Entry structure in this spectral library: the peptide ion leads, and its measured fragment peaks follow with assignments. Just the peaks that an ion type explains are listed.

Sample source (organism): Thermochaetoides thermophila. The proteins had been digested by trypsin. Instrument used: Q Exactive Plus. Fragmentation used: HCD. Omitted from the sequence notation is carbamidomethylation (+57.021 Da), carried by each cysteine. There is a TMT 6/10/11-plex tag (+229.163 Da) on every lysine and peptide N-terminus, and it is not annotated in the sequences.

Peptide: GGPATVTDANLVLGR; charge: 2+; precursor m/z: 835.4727
112.087 40 immonium R-NH3
158.092 53 y1-NH3
175.119 280 y1
215.113 63 y2-NH3
230.170 485 intact tag
232.140 83 y2
259.196 37 a1
287.190 183 b1
316.217 83 a2
328.197 89 y3-NH3
344.212 238 b2
345.224 89 y3
402.161 44 int(TDAN)
441.264 33 b3
444.292 47 y4
484.307 80 a4
512.302 183 b4
557.376 34 y5
585.355 56 a5
595.342 54 b5-H2O
613.350 252 b5
671.420 45 y6
684.423 65 a6
694.407 30 b6-H2O
712.418 248 b6
742.456 999 y7
813.463 397 b7
826.468 337 precursor-H2O^2
840.453 31 y8-NH3
857.482 117 y8
928.492 659 b8
958.530 244 y9
999.531 98 b9
1057.597 172 y10
1113.573 274 b10
1158.646 192 y11
1226.656 158 b11
1229.683 63 y12
1325.726 137 b12
1326.733 264 y13
1383.762 145 y14
1438.808 51 b13
Est. probability: 0.99

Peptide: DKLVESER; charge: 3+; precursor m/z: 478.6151
102.055 67 immonium E
112.087 118 immonium R-NH3
158.092 178 y1-NH3
175.119 999 y1
189.087 33 int(ES-CO)
217.082 63 int(ES)
230.170 319 intact tag
287.135 48 y2-NH3
304.161 38 y2
345.196 227 b1
351.731 155 b2^2
374.166 57 y3-NH3
391.193 348 y3
408.273 323 b3^2
457.807 456 b4^2
472.614 187 precursor-H2O^3
520.236 157 y4
522.328 770 b5^2
545.327 478 y7^2
556.839 162 b6-H2O^2
565.845 445 b6^2
619.304 131 y5
621.361 115 b7-H2O^2
630.365 761 b7^2
732.389 138 y6
Est. probability: 0.99

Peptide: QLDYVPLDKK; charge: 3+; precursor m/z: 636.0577
136.075 205 immonium Y
230.170 741 intact tag
330.233 129 a1
358.228 461 b1
367.269 953 y2^2
376.275 285 y1
392.181 61 int(LDY)
424.782 90 y3^2
443.317 43 a2
471.311 177 b2
529.851 989 y5^2
579.384 81 y6^2
579.887 83 y6^2 13C
586.338 999 b3
630.053 142 precursor-H2O^3
630.384 209 precursor-NH3^3
660.917 586 y7^2
718.431 231 y8^2
721.407 70 a4
733.532 180 y2
749.402 640 b4
765.951 81 b9^2
774.969 399 y9^2
820.472 96 a5
848.472 709 b5
848.560 117 y3
961.643 72 y4
1058.697 772 y5
1157.758 53 y6
1173.634 294 b8
Est. probability: 0.99